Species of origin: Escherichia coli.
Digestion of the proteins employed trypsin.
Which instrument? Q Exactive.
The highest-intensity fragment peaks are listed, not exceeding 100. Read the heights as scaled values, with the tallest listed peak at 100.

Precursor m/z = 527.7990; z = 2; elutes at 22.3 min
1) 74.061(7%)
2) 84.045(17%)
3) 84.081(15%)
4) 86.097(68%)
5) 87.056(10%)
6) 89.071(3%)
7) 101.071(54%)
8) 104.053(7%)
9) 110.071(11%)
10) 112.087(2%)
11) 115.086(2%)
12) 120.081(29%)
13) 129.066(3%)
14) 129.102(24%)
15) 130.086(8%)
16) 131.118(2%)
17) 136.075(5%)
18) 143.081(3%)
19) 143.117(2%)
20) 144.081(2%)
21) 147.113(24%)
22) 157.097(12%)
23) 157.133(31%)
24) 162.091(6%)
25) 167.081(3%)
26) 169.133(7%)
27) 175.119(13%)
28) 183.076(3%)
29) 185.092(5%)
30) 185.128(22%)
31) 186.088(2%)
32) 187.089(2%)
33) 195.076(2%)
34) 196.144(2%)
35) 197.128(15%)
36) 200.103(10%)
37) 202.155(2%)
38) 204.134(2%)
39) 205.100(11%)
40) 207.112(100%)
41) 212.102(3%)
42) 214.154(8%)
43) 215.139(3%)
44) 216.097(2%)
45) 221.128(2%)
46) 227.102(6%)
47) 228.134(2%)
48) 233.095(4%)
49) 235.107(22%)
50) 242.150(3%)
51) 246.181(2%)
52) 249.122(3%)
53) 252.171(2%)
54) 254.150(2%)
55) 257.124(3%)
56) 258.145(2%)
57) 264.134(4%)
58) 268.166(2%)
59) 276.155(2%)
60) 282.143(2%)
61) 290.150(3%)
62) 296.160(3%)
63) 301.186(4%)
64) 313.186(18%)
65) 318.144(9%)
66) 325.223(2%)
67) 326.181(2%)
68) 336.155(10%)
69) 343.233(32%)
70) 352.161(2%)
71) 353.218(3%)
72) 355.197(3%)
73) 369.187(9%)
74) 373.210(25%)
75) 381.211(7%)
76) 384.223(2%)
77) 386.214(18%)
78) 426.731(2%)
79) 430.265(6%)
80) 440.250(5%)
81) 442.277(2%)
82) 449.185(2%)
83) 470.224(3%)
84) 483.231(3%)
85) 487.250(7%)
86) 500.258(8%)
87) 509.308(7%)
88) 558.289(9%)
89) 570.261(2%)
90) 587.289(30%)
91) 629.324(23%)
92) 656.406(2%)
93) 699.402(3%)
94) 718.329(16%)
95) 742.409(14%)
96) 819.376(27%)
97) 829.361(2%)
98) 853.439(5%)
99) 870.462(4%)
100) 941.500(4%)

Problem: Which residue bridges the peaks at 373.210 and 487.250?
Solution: Observed difference: 114.040. Matching residue: asparagine (N). Residue mass: 114.043.

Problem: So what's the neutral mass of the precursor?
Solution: Neutral mass: 1053.583 Da; formula: (m/z − 1.00728) × 2.

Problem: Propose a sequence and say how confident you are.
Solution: LAQIAANPEK (0.99)

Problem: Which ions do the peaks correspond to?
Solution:
84.05 immonium E-18
84.08 immonium K-17
86.10 immonium L/I
87.06 immonium N
101.07 immonium Q
129.10 y1-18
130.09 y1-17
147.11 y1
157.13 a2
185.13 b2
257.12 AAN internal
258.15 y2-18
276.16 y2
296.16 b3-17
313.19 b3
355.20 y3-18
373.21 y3
384.22 AQIA internal
426.73 y8-18^2
470.22 y4-17
487.25 y4
558.29 y5
629.32 y6
742.41 y7
853.44 y8-17
870.46 y8
941.50 y9
Another precursor seems to contribute: SFTMSNPNR, 2+, precursor 527.24. Ions: y1 175.12, b2 235.11, b3 336.16, y3 386.21, y4 500.26, y5 587.29, y6 718.33, y7 819.38